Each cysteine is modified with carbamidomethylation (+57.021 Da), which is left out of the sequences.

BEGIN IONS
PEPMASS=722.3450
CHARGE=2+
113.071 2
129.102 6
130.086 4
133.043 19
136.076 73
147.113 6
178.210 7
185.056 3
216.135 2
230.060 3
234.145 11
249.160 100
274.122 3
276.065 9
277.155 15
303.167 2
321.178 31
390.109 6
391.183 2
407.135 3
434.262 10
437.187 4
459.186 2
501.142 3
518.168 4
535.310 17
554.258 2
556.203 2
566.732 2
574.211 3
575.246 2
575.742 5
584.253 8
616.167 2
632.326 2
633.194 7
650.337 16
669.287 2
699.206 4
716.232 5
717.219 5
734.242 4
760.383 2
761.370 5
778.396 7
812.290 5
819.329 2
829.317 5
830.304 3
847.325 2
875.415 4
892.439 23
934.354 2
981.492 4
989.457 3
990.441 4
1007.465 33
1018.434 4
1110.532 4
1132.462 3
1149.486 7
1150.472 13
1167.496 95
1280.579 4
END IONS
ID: YICN[Deamidated]VGSNTVSTK
ID confidence: toss-up
Lower-ranked matches: YICNVGSN[Deamidated]TVSTK, toss-up
The peaks do not settle the modification site.
Measured neutral mass: 1442.675 Da
Matched peaks, taking the likeliest candidate:
- y1-H2O, 129.102
- y1-NH3, 130.086
- Imm-C(cam), 133.043
- Imm-Y, 136.076
- y1, 147.113
- a2, 249.160
- int IC, 274.122
- int CN[Deamidated], 276.065
- b2, 277.155
- y4, 434.262
- b3, 437.187
- y5, 535.310
- y11-H2O++, 575.246
- y11-NH3++, 575.742
- y11++, 584.253
- y6-NH3, 632.326
- y9-NH3, 875.415
- y9, 892.439
- y10-H2O, 989.457
- y10-NH3, 990.441
- y10, 1007.465
- y11-H2O, 1149.486
- y11-NH3, 1150.472
- y11, 1167.496
- y12, 1280.579

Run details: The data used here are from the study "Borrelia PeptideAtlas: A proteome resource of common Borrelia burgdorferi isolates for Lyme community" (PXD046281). The sample analysed here came from Borreliella burgdorferi. Sample details: run type: fraction series; strain: B31-5A4; extract: total proteome, high pH reversed-phase fractionation; fraction: fraction 7.